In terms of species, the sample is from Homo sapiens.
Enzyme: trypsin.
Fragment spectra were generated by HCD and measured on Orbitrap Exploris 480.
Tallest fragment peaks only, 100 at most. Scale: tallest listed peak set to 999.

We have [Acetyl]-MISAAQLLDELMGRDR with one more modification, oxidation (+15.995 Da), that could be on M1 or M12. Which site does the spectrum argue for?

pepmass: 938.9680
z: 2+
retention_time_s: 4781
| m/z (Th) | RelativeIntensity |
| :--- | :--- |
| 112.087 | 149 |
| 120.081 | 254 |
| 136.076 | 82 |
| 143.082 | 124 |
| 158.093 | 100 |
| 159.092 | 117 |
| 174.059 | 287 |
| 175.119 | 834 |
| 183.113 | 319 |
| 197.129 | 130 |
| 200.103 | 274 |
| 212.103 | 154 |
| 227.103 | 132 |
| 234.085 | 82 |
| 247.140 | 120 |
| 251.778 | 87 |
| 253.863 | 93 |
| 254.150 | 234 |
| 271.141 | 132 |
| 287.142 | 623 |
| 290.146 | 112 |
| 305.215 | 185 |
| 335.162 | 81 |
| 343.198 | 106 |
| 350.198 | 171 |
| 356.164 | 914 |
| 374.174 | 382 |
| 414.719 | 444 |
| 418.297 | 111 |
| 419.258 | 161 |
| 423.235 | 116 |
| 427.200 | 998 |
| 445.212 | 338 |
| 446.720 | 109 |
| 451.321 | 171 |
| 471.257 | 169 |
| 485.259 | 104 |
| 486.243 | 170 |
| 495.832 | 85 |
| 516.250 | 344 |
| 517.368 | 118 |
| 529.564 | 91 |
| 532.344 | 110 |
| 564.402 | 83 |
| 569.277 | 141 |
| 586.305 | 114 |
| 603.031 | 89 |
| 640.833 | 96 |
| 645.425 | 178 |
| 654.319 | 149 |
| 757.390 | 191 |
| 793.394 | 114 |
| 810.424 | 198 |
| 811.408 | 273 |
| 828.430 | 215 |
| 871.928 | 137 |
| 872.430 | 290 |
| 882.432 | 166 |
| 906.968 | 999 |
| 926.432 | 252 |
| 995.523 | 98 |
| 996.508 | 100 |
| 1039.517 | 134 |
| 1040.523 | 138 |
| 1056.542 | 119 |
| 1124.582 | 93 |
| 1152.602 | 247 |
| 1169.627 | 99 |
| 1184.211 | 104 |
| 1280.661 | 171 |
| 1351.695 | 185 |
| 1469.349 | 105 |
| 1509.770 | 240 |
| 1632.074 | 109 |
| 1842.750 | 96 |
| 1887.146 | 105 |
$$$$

Putting the modification on M12 matches b2 at 287.142, b3 at 374.174 and b5 at 516.250; putting it on M1 does not. Position of the modification: M12. Written out: [Acetyl]-MISAAQLLDELM[Oxidation]GRDR.

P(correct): 0.99
Labelled peaks: 112.087 imm(R-17), 158.093 y1-17, 174.059 b1, 175.119 y1, 271.141 internal-AAQ, 287.142 b2, 290.146 y2, 343.198 internal-ISAA, 356.164 b3-18, 374.174 b3, 427.200 b4-18, 445.212 b4, 485.259 y4-18, 486.243 y4-17, 516.250 b5, 586.305 y5-64, 757.390 b7, 828.430 y7-64, 906.968 precursor-64(2+), 1056.542 y9-64, 1169.627 y10-64